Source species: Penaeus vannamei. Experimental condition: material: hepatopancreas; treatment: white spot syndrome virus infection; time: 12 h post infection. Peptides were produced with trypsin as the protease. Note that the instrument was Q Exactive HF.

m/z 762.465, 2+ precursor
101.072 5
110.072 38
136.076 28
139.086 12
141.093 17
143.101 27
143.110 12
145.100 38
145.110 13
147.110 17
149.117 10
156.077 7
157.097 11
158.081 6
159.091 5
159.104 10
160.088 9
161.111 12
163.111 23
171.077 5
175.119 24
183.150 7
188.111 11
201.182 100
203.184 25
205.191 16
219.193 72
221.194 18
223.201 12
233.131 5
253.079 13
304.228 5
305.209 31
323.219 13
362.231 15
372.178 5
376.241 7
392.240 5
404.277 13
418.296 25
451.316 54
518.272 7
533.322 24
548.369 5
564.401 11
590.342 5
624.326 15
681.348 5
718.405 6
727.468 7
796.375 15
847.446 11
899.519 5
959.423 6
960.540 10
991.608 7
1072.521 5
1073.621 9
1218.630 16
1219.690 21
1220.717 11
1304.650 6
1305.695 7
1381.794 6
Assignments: 451.316 is y1+ +K[iTRAQ8plex]; 564.401 is y2+ +I; 991.608 is y6+; 418.296 is b1+ +[iTRAQ8plex]-L; 533.322 is b2+ +D; 590.342 is b3+ +G; 718.405 is b4+ +Q; 847.446 is b5+ +E; 960.540 is b6+ +L; 1073.621 is b7+ +I; 101.072 is imm(Q)
Putative peptide: [iTRAQ8plex]-LDGQELIK[iTRAQ8plex] (firm)
Mods: an iTRAQ 8-plex tag on the N-terminus and an iTRAQ 8-plex tag on K8 | Chemical formula: C54[13C]14H118N16[15N]2O20 | Calculated mass: 1522.9180 Da | Matched intensity: 17% | Cleavages seen: 7 of 7 | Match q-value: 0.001 | From protein: EF-hand domain-containing protein (C7M84_017785, A0A423SJ38) | Residues: 64-71 | Species: Penaeus vannamei | Neutral mass: 1522.915 Da | Order not fixed by the main ion series: none